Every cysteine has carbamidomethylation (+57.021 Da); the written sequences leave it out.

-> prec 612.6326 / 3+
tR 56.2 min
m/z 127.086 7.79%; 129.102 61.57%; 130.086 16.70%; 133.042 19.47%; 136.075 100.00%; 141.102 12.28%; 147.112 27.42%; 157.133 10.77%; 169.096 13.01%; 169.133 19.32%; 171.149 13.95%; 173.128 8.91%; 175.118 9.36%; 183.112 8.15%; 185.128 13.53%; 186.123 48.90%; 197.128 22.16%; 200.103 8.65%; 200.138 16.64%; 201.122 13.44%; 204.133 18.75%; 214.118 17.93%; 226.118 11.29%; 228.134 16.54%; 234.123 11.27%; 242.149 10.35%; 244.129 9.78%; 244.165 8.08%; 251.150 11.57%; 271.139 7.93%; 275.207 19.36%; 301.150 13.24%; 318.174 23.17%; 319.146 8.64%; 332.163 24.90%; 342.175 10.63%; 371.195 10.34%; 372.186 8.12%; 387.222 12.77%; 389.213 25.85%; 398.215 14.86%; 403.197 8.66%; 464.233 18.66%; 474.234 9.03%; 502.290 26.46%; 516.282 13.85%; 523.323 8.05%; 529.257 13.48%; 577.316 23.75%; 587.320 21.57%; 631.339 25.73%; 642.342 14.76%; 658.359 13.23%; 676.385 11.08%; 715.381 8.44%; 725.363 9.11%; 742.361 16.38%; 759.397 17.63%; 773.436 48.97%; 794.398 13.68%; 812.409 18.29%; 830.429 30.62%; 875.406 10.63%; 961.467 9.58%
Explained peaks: y1-H2O (129.102), y1-NH3 (130.086), immonium C(cam) (133.042), y1 (147.112), a2 (157.133), b2 (185.128), y2-H2O (186.123), int(AAG) (200.103), y2 (204.133), int(AAA) (214.118), int(AAAG) (271.139), y3-NH3 (301.150), y3 (318.174), b3 (332.163), y7-H2O^2 (371.195), y4-NH3 (372.186), y4 (389.213), int(AM(ox)LA) (403.197), b5 (516.282), b6-CH4SO (523.323), b6 (587.320), y6 (631.339), b7 (658.359), b8 (715.381), y7 (759.397), y8 (830.429), b9 (875.406), y9 (961.467)
Best hit: LAM(ox)LAAAGCMAQELANGK (confidence 99%)
Modified residues: oxidation on M3
Protein match: Protein fucoxanthin chlorophyll a/c protein (Lhcx2, B7FR60)
Species: Phaeodactylum tricornutum
Neutral mass: 1834.876 Da
Likely co-fragmented peptide: IHFMLTSYAPVISTEK (3+, m/z 612.99): b2 (251.150), b3 (398.215), y4 (464.233), b4 (529.257), y5 (577.316), b5 (642.342), y6 (676.385), y7 (773.436)

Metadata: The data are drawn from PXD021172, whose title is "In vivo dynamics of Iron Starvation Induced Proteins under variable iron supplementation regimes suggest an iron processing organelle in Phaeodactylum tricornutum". In terms of species, the sample is from Phaeodactylum tricornutum. Recorded for this sample: material: cells. The digestion used trypsin. Source instrument: Q Exactive Plus.